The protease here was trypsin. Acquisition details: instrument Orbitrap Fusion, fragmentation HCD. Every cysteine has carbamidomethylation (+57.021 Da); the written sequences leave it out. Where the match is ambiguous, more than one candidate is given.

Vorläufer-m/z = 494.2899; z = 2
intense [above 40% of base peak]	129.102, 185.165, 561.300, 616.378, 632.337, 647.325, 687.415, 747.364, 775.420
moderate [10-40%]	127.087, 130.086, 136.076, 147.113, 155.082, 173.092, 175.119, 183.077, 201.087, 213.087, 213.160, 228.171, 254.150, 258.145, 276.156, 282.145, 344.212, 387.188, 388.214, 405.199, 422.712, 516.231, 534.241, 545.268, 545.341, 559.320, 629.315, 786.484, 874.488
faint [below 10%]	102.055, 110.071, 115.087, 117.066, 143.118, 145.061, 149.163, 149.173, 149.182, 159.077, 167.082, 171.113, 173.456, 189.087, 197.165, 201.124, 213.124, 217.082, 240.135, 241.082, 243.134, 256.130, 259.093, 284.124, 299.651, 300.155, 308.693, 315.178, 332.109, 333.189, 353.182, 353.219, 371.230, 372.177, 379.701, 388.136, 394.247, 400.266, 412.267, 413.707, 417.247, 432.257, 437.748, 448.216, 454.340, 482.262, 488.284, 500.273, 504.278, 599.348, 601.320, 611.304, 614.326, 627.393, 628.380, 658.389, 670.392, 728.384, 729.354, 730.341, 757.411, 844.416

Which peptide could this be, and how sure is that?
IVKIEEEK - 99%

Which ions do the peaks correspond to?
- 147.113: y1
- 276.156: y2
- 405.199: y3
- 534.241: y4
- 647.325: y5
- 775.420: y6
- 388.214: y6++
- 874.488: y7
- 437.748: y7++
- 213.160: b2
- 454.340: b4
- 129.102: y1-H2O
- 130.086: y1-NH3
- 258.145: y2-H2O
- 387.188: y3-H2O
- 516.231: y4-H2O
- 629.315: y5-H2O
- 757.411: y6-H2O
- 379.701: y6-NH3++
- 185.165: a2
- 353.219: int. KIE-H2O
- 371.230: int. KIE
- 372.177: int. IEE
- 388.136: int. EEE
- 500.273: int. KIEE
- 102.055: imm E
Looks chimeric with: EAVAALREK, charge 2, m/z 493.79; its peaks: b2 201.087, b3 300.155, y3 432.257, y4 545.341, y5 616.378, y6 687.415, y7 786.484